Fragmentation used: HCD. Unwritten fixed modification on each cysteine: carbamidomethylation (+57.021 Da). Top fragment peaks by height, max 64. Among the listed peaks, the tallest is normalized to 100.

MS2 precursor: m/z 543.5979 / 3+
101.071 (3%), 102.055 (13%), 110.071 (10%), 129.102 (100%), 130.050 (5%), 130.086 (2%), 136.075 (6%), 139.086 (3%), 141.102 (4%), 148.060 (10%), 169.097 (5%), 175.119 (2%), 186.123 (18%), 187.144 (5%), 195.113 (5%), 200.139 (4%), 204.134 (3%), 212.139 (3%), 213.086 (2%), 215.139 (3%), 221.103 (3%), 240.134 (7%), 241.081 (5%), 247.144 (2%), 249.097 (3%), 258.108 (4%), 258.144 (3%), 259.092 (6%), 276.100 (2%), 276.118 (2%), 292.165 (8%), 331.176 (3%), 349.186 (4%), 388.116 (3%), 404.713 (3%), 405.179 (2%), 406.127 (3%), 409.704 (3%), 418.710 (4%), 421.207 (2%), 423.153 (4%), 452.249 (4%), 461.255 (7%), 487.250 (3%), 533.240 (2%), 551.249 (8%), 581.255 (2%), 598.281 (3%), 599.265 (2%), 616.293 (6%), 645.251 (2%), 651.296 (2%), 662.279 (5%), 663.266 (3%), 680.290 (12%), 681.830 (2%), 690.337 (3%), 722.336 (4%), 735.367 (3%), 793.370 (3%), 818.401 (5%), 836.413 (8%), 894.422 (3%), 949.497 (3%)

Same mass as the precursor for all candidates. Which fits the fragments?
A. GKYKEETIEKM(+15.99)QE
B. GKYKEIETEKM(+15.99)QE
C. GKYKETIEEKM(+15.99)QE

Candidate A.

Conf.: 0.99
Matched peaks:
101.071,Imm-Q
102.055,Imm-E
130.050,y1-H2O
136.075,Imm-Y
148.060,y1
169.097,b2-NH3
186.123,b2
258.108,y2-H2O
259.092,y2-NH3
276.118,y2
331.176,b3-H2O
349.186,b3
405.179,internal EKM(+15.99)
406.127,y3-NH3
409.704,b7-H2O^2
418.710,b7^2
421.207,internal YKE
423.153,y3
487.250,y4-CH4SO
533.240,y4-H2O
551.249,y4
616.293,y5-CH4SO
662.279,y5-H2O
663.266,y5-NH3
680.290,y5
690.337,y11-CH4SO^2
722.336,y11^2
735.367,b6
793.370,y6
818.401,b7-H2O
836.413,b7
894.422,y7
949.497,b8